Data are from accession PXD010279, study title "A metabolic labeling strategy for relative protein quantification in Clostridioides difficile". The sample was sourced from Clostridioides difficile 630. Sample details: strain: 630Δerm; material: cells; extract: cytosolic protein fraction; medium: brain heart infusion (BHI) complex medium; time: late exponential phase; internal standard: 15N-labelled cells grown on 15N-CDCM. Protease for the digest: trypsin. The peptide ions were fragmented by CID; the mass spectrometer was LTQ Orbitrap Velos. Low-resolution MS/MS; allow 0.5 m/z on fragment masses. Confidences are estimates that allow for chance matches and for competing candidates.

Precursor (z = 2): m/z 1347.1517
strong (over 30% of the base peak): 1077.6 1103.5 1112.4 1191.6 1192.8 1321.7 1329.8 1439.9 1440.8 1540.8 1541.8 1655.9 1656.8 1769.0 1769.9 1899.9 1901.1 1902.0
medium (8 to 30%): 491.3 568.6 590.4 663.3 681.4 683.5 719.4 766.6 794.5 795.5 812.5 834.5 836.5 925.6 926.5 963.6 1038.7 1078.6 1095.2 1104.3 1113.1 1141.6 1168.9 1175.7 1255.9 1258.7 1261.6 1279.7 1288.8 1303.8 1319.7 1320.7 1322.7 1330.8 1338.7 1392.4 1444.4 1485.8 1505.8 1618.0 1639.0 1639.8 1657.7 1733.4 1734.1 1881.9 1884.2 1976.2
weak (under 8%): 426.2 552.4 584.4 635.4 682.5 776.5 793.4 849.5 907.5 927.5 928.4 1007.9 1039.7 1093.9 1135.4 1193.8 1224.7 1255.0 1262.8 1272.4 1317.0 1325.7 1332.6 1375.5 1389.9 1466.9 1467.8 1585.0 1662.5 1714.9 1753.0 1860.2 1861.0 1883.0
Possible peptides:
- ELDIPLIMIDTTFNNEDEVTQSR (prob. 99%)
Modifications: none
Chemical formula: C115H185N29O43S
Theoretical neutral mass: 2692.2902 Da
Precursor mass error: -0.5 ppm
Intensity explained: 50%
Cleavages seen: 16 of 22
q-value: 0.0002
Residues the ladder does not order: E1-D3, P5-L6, T20-R23
Fragment assignments: y4 491.3, y5 +V 590.4, y6 +E 719.4, y7 +D 834.5, y8 +E 963.6, y9 +N 1077.6, y10 +N 1191.6, y11 +F 1338.7, y12 +T 1439.9, y13 +T 1540.8, y14 +D 1655.9, y15 +I 1769.0, y16 +M 1899.9, y19++ +PLI 1112.4, y20++ +I 1168.9, b6 681.4, b7 +I 794.5, b8 +M 925.6, b9 +I 1038.7, y11-H2O 1320.7, y11-NH3 1321.7, y16-H2O 1881.9, b7-H2O 776.5, b8-H2O 907.5, a7 766.6, b6 13C 682.5, b7 13C 795.5, b8 13C 926.5, b9 13C 1039.7, y9 13C 1078.6, y11-NH3 13C 1322.7, y13 13C 1541.8, y15 13C 1769.9